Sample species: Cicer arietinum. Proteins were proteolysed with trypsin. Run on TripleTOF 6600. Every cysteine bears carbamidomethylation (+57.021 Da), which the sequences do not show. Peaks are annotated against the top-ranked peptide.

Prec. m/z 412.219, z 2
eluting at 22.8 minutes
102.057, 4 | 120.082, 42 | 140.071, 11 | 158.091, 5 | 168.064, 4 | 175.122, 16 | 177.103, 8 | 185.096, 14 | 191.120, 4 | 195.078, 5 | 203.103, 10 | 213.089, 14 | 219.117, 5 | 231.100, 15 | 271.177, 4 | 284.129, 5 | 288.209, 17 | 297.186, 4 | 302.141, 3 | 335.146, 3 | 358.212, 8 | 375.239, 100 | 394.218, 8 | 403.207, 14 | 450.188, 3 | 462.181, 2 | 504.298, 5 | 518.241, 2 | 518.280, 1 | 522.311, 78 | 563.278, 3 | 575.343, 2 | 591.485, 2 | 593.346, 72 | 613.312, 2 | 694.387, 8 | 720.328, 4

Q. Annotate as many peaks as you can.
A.
- 175.122: y1
- 288.209: y2
- 375.239: y3
- 522.311: y4
- 593.346: y5
- 694.387: y6
- 231.100: b2
- 302.141: b3
- 158.091: y1-NH3
- 271.177: y2-NH3
- 358.212: y3-NH3
- 504.298: y4-H2O
- 575.343: y5-H2O
- 213.089: b2-H2O
- 284.129: b3-H2O
- 102.057: a1
- 203.103: a2
- 191.120: internal AF-CO
- 219.117: internal AF
- 120.082: immonium F

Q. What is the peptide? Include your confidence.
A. ETAFSIR 99%

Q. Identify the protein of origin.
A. 60S ribosomal protein L17-1 (LOC101494602, A0A1S2YHE1), residues 31 to 37 (other genes whose proteins hold it: 1).

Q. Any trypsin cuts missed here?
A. No site was missed.

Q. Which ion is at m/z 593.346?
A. The peak at m/z 593.346 is the ion y5, which here means the last 5 residues (AFSIR), charge 1+.